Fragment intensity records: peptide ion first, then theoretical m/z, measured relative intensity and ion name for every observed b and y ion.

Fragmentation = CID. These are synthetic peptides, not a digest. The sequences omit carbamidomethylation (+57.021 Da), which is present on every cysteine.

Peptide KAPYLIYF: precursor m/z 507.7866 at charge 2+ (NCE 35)
- 166.0863[22] = y1
- 200.1394[3] = b2
- 329.1496[97] = y2
- 343.7154[2] = b6++
- 425.2471[42] = b7++
- 442.2336[18] = y3
- 460.2554[6] = b4
- 555.3177[3] = y4
- 573.3395[20] = b5
- 686.4236[100] = b6
- 815.4338[7] = y6
- 849.4869[61] = b7

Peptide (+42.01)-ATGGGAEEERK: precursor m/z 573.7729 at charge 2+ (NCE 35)
- 215.1026[5] = b2
- 272.1241[10] = b3
- 303.2139[15] = y2
- 329.1456[9] = b4
- 345.6745[2] = y5++
- 381.1931[4] = y6++
- 386.1670[9] = b5
- 409.7038[14] = y7++
- 432.2565[9] = y3
- 438.2145[11] = y8++
- 457.2041[16] = b6
- 466.7253[30] = y9++
- 500.7202[10] = b10++
- 517.2491[84] = y10++
- 561.2991[100] = y4
- 586.2467[7] = b7
- 690.3417[13] = y5
- 715.2893[15] = b8
- 761.3788[12] = y6
- 818.4003[13] = y7
- 844.3319[1] = b9
- 875.4218[11] = y8
- 932.4432[9] = y9
- 1000.4330[3] = b10

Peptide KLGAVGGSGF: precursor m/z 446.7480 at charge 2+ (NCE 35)
- 166.0863[46] = y1
- 223.1077[25] = y2
- 235.1603[1] = b5++
- 242.1863[10] = b2
- 263.6710[13] = b6++
- 292.1818[2] = b7++
- 299.2078[6] = b3
- 310.1397[10] = y3
- 335.6978[4] = b8++
- 364.2085[8] = b9++
- 367.1612[12] = y4
- 370.2449[36] = b4
- 424.1827[100] = y5
- 469.3133[97] = b5
- 523.2511[44] = y6
- 526.3348[17] = b6
- 583.3562[20] = b7
- 594.2882[13] = y7
- 651.3097[20] = y8
- 670.3882[39] = b8
- 727.4097[64] = b9
- 764.3937[3] = y9

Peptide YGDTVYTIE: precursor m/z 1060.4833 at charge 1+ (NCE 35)
- 336.1190[4] = b3
- 525.2555[16] = y4
- 536.2351[11] = b5
- 624.3239[2] = y5
- 699.2985[27] = b6
- 800.3461[25] = b7
- 897.4200[4] = y8
- 913.4302[100] = b8

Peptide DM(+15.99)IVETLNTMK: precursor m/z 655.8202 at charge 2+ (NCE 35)
- 263.0696[6] = b2
- 376.1537[6] = b3
- 379.2010[3] = y3
- 468.2469[1] = y8++
- 475.2221[7] = b4
- 493.2439[6] = y4
- 524.7890[4] = y9++
- 598.3067[5] = y10++
- 604.2647[6] = b5
- 606.3279[100] = y5
- 705.3124[3] = b6
- 707.3756[8] = y6
- 818.3964[3] = b7
- 836.4182[18] = y7
- 932.4393[3] = b8
- 935.4866[18] = y8
- 1033.4871[2] = b9
- 1048.5707[18] = y9
- 1164.5275[4] = b10

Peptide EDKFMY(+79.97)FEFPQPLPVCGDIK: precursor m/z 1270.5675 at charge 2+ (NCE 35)
- 373.1718[2] = b3
- 375.2238[3] = y3
- 432.2453[4] = y4
- 520.2402[5] = b4
- 563.7999[2] = y10++
- 592.2759[7] = y5
- 651.2807[4] = b5
- 691.3444[3] = y6
- 707.7749[2] = b10++
- 750.3818[3] = y13++
- 788.3971[62] = y7
- 820.3306[10] = b12++
- 823.9160[2] = y14++
- 876.8726[16] = b13++
- 894.3104[7] = b6
- 901.4811[2] = y8
- 925.3990[5] = b14++
- 945.4308[1] = y15++
- 974.9332[1] = b15++
- 998.5339[45] = y9
- 1010.9510[21] = y16++
- 1041.3788[14] = b7
- 1054.9485[3] = b16++
- 1084.4852[6] = y17++
- 1126.5925[5] = y10
- 1148.5327[28] = y18++
- 1170.4214[9] = b8
- 1197.5148[11] = b19++
- 1206.0463[14] = y19++
- 1223.6453[100] = y11
- 1317.4897[14] = b9
- 1370.7137[39] = y12
- 1499.7562[13] = y13
- 1542.6011[5] = b11
- 1639.6538[1] = b12
- 1646.8247[17] = y14
- 1752.7379[5] = b13
- 1889.8544[8] = y15
- 1948.8591[2] = b15

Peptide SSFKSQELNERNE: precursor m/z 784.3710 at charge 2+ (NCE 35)
- 262.1034[1] = y2
- 322.1397[2] = b3
- 397.6876[3] = b7++
- 418.2045[17] = y3
- 450.2347[8] = b4
- 452.2120[3] = y7++
- 511.2511[1] = b9++
- 516.2413[3] = y8++
- 537.2667[9] = b5
- 547.2471[14] = y4
- 559.7573[2] = y9++
- 575.7724[2] = b10++
- 623.8047[22] = y10++
- 653.8229[31] = b11++
- 661.2900[31] = y5
- 665.3253[7] = b6
- 697.3389[33] = y11++
- 710.8444[91] = b12++
- 740.8550[13] = y12++
- 774.3741[19] = y6
- 794.3679[4] = b7
- 903.4166[28] = y7
- 907.4520[12] = b8
- 1021.4949[7] = b9
- 1031.4752[28] = y8
- 1118.5072[100] = y9
- 1150.5375[8] = b10
- 1246.6022[6] = y10
- 1306.6385[8] = b11
- 1393.6707[2] = y11